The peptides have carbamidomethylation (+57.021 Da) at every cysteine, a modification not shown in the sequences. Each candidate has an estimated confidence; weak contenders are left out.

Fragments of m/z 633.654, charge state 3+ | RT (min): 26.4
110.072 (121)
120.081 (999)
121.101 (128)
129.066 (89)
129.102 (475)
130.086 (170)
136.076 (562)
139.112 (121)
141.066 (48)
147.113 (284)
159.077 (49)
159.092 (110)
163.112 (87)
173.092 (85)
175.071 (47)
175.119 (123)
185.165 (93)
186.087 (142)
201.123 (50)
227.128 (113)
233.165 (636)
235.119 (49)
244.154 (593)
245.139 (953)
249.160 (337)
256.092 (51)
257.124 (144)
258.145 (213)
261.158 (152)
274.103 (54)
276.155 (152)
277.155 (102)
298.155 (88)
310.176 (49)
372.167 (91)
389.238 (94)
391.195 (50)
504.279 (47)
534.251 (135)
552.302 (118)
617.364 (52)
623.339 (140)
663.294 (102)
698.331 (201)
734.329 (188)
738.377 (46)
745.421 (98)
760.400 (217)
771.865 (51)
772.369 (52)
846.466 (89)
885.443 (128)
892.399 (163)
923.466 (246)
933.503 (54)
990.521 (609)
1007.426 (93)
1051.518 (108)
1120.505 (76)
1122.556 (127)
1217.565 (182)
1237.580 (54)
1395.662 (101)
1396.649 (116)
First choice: DKLFGTDAQYHAYIEK 90%
Modified residues: none | Elemental formula: C87H127N21O27 | Backbone bonds with an ion: 12 of 15 | Protein match: Methylsterol monooxygenase 1 (Msmo1, Q9CRA4) | Neutral mass: 1897.940 Da | Peptide ends: one end was not made by the enzyme | Residues whose order the peaks leave open: D1-L3, G5-T6
Fragment ions: y1 147.113, y2 276.155, y3 389.238, y4 552.302, y5 623.339, y6 760.400, y7 923.466, y8 1051.518, y9 1122.556, y10 1237.580, y12 1395.662, y12++ 698.331, y13++ 771.865, b4 504.279, y1-H2O 129.102, y1-NH3 130.086, y2-H2O 258.145, internal GTD-H2O 256.092, internal GTD 274.103, internal YHA 372.167, imm. H 110.072, imm. F 120.081, imm. Y 136.076, y13++ isotope 772.369

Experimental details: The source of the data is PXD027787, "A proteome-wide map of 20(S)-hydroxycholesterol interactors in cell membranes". Species sampled: Mus musculus. Digestion was done with trypsin. Fragmented by HCD.